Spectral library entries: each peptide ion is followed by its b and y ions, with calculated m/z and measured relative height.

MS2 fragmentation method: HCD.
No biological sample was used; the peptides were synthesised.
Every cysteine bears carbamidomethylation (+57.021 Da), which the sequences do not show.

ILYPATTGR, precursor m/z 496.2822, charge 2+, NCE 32
175.119 [2][y1] 227.175 [35][b2] 232.140 [1][y2] 301.666 [31][y6^2+] 333.188 [2][y3] 383.198 [9][y7^2+] 390.239 [2][b3] 434.236 [9][y4]
505.273 [17][y5] 602.326 [100][y6] 765.389 [42][y7] 878.473 [7][y8]

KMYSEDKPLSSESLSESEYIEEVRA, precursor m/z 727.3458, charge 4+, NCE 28
246.156 [11][y2] 260.143 [1][b2] 345.224 [18][y3] 358.701 [11][y6^2+] 423.206 [4][b3] 440.232 [7][y7^2+] 474.267 [28][y4] 510.238 [2][b4]
546.773 [1][b9^2+] 548.269 [1][y9^2+] 561.603 [2][b15^3+] 590.289 [2][b10^2+] 603.310 [100][y5] 633.628 [3][b17^3+] 633.805 [2][b11^2+] 639.281 [4][b5]
698.327 [5][b12^2+] 716.394 [57][y6] 718.358 [4][y19^3+] 741.843 [13][b13^2+] 754.308 [5][b6] 798.385 [19][b14^2+] 841.901 [12][b15^2+] 879.457 [39][y7]
882.403 [6][b7] 906.422 [22][b16^2+] 949.938 [12][b17^2+] 1008.500 [7][y8] 1014.459 [42][b18^2+] 1092.539 [2][b9] 1095.991 [23][b19^2+] 1179.571 [1][b10]

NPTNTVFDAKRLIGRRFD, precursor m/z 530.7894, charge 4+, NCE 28
134.045 [9][y1] 212.103 [18][b2] 313.151 [5][b3] 411.251 [32][y10^3+] 438.756 [1][y7^2+] 449.593 [8][y11^3+] 498.616 [76][y12^3+] 531.639 [69][y13^3+]
565.321 [65][y14^3+] 603.336 [92][y15^3+] 616.373 [4][y10^2+] 637.018 [100][y16^3+] 669.369 [42][y17^3+] 747.420 [6][y12^2+] 847.478 [2][y14^2+]

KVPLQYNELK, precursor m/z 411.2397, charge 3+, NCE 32
147.113 [71][y1] 219.657 [3][b4^2+] 228.171 [88][b2] 260.197 [78][y2] 325.223 [82][b3] 389.239 [20][y3] 438.307 [49][b4] 503.282 [61][y4]
566.366 [8][b5] 666.346 [100][y5] 794.404 [12][y6] 907.488 [3][y7]

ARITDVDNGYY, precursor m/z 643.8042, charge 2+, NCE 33
182.081 [78][y1] 228.146 [4][b2] 341.230 [6][b3] 345.145 [23][y2] 442.277 [5][b4] 471.736 [16][b9^2+] 557.304 [39][b5] 656.373 [19][b6]
771.400 [44][b7] 885.442 [11][b8] 942.464 [100][b9] 1105.527 [25][b10]

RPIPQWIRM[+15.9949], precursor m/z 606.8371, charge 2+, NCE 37
166.053 [100][y1] 367.245 [14][b3] 524.314 [24][b8^2+] 592.357 [24][b5] 778.436 [22][b6] 891.520 [16][b7]

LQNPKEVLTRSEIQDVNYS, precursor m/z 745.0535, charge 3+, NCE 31
106.050 [5][y1] 242.150 [38][b2] 269.113 [33][y2] 356.193 [17][b3] 383.156 [3][y3] 461.771 [1][b8^2+] 512.295 [2][b9^2+] 581.341 [1][b5]
590.346 [3][b10^2+] 633.862 [2][b11^2+] 698.383 [24][b12^2+] 710.383 [23][b6] 754.925 [26][b13^2+] 809.452 [4][b7] 818.954 [22][b14^2+] 876.468 [100][b15^2+]
922.536 [3][b8] 926.002 [29][b16^2+] 983.024 [56][b17^2+] 1395.759 [3][b12] 1508.843 [2][b13]

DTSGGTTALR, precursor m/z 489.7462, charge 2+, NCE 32
175.119 [13][y1] 217.082 [17][b2] 288.203 [5][y2] 359.240 [9][y3] 432.233 [7][y9^2+] 460.288 [18][y4] 561.336 [18][y5] 618.357 [28][y6]
675.378 [66][y7] 762.410 [100][y8]

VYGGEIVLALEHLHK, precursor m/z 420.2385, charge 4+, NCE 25
147.113 [10][y1] 263.139 [5][b2] 284.172 [5][y2] 320.160 [1][b3] 320.859 [6][y8^3+] 353.882 [4][y9^3+] 377.182 [3][b4] 388.724 [18][y6^2+]
397.256 [3][y3] 424.243 [49][y7^2+] 480.785 [100][y8^2+] 506.225 [22][b5] 526.959 [2][y14^3+] 530.319 [34][y9^2+] 534.315 [6][y4] 586.861 [5][y10^2+]
619.309 [27][b6] 663.357 [10][y5] 679.893 [2][y12^2+] 708.404 [3][y13^2+] 718.377 [4][b7] 776.441 [12][y6] 847.478 [11][y7] 960.562 [3][y8]

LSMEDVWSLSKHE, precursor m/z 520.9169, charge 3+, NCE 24
148.060 [3][y1] 201.123 [18][b2] 250.627 [1][y4^2+] 285.119 [4][y2] 307.169 [1][y5^2+] 332.164 [1][b3] 350.685 [2][y6^2+] 413.214 [1][y3]
443.725 [3][y7^2+] 461.206 [1][b4] 493.259 [3][y8^2+] 500.246 [5][y4] 550.772 [7][y9^2+] 576.233 [1][b5] 613.330 [3][y5] 615.293 [18][y10^2+]
675.302 [1][b6] 680.814 [77][y11^2+] 700.362 [9][y6] 707.345 [1][b12^2+] 724.330 [100][y12^2+] 861.381 [1][b7] 886.442 [7][y7] 948.413 [1][b8]
985.510 [1][y8] 1100.537 [1][y9] 1229.580 [1][y10]